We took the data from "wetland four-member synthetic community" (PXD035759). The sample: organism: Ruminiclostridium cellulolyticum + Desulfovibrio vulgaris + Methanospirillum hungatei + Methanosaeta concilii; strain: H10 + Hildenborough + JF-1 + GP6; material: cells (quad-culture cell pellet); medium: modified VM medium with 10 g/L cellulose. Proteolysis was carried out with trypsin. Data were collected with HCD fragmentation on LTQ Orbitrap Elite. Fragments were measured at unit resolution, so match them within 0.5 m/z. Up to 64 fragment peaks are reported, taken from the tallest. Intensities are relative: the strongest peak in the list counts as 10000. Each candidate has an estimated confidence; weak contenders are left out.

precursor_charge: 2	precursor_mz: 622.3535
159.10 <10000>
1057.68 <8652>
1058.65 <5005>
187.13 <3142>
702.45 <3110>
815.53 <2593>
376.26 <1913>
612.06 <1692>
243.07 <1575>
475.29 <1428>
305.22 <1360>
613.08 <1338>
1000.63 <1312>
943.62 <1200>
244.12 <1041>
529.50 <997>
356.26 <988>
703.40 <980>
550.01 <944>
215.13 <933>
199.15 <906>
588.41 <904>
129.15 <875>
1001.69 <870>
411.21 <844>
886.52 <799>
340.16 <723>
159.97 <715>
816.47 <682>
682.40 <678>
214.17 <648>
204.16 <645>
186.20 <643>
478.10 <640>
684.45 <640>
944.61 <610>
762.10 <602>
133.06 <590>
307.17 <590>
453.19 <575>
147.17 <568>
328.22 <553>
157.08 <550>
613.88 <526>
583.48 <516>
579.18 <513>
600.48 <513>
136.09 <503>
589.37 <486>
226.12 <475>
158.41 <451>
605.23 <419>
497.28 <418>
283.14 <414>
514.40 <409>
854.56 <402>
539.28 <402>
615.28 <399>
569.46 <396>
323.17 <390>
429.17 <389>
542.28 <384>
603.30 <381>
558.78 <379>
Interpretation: SVGGGAINIVATGK
Est. probability: 99%
Theoretical neutral mass: 1242.6932 Da
Precursor mass error: -0.6 ppm
Intensity explained: 71%
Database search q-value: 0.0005
From protein: Nucleoid-associated protein Ccel_0243 (Ccel_0243, B8I550)
Precursor neutral mass: 1242.692 Da
Cleavage: one end was not made by the enzyme
Stretches of unproven order: S1-V2
Fragment annotation:
159.10 <10000> [a2]
1057.68 <8652> [y12]
1058.65 <5005> [y12 M+1]
187.13 <3142> [b2]
702.45 <3110> [y7]
815.53 <2593> [y8]
376.26 <1913> [y4]
612.06 <1692> [n/a]
243.07 <1575> [n/a]
475.29 <1428> [y5]
305.22 <1360> [y3]
613.08 <1338> [n/a]
1000.63 <1312> [y11]
943.62 <1200> [y10]
244.12 <1041> [b3]
529.50 <997> [y12(2+)]
356.26 <988> [n/a]
703.40 <980> [y7 M+1]
550.01 <944> [n/a]
215.13 <933> [n/a]
199.15 <906> [n/a]
588.41 <904> [y6]
129.15 <875> [y1-H2O]
1001.69 <870> [y11 M+1]
411.21 <844> [b6-H2O]
886.52 <799> [y9]
340.16 <723> [b5-H2O]
159.97 <715> [n/a]
816.47 <682> [y8 M+1]
682.40 <678> [n/a]
214.17 <648> [n/a]
204.16 <645> [y2]
186.20 <643> [y2-H2O]
478.10 <640> [n/a]
684.45 <640> [y7-H2O]
944.61 <610> [y10 M+1]
762.10 <602> [n/a]
133.06 <590> [n/a]
307.17 <590> [n/a]
453.19 <575> [n/a]
147.17 <568> [y1]
328.22 <553> [n/a]
157.08 <550> [n/a]
613.88 <526> [n/a]
583.48 <516> [n/a]
579.18 <513> [n/a]
600.48 <513> [n/a]
136.09 <503> [n/a]
589.37 <486> [n/a]
226.12 <475> [b3-H2O]
158.41 <451> [n/a]
605.23 <419> [n/a]
497.28 <418> [n/a]
283.14 <414> [b4-H2O]
514.40 <409> [n/a]
854.56 <402> [n/a]
539.28 <402> [n/a]
615.28 <399> [n/a]
569.46 <396> [n/a]
323.17 <390> [n/a]
429.17 <389> [b6]
542.28 <384> [b7]
603.30 <381> [n/a]
558.78 <379> [n/a]